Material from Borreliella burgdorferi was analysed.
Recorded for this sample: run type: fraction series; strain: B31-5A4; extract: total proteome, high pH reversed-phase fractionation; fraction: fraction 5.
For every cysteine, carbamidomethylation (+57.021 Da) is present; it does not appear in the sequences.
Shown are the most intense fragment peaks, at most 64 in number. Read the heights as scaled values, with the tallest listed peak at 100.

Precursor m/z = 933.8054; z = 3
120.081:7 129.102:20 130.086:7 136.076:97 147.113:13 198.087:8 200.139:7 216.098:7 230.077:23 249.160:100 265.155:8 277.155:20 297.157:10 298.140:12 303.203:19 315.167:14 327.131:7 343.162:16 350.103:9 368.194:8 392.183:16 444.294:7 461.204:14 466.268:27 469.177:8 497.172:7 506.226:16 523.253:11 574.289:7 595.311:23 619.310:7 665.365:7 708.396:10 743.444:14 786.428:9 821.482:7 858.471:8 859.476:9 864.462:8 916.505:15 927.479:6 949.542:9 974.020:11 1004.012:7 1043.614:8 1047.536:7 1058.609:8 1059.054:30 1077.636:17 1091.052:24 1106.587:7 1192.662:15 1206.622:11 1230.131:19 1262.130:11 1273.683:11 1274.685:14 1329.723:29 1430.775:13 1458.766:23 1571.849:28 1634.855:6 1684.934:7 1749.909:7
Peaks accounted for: {"imm F": 120.081, "y1-18": 129.102, "y1-17": 130.086, "imm Y": 136.076, "y1": 147.113, "internal DN": 230.077, "a2": 249.160, "b2": 277.155, "internal NIS-18": 297.157, "y3": 303.203, "internal NIS": 315.167, "internal IDN": 343.162, "internal SM(ox)D": 350.103, "b3": 392.183, "y4": 466.268, "internal SM(ox)DF": 497.172, "b4": 506.226, "y5": 595.311, "b5": 619.310, "y11^2+": 665.365, "y6": 708.396, "y13^2+": 786.428, "y7": 821.482, "y15^2+": 916.505, "y8": 949.542, "y16^2+": 974.020, "y17^2+": 1047.536, "y18-64^2+": 1059.054, "y9": 1077.636, "y18^2+": 1091.052, "y10": 1192.662, "y21-64^2+": 1230.131, "y21^2+": 1262.130, "y11": 1329.723, "y12": 1458.766, "y13": 1571.849, "y14": 1684.934}
Proposed sequence: YIDNISM(ox)DFILEHDKQLIEYGVK
Confidence: confident
Modifications: oxidation on M7; Elemental formula: C127H195N29O40S; Precursor error: +3.8 ppm; Explained intensity: 75%; Bonds covered: 20 of 22; Stretches of unproven order: Y1-I2, G21-V22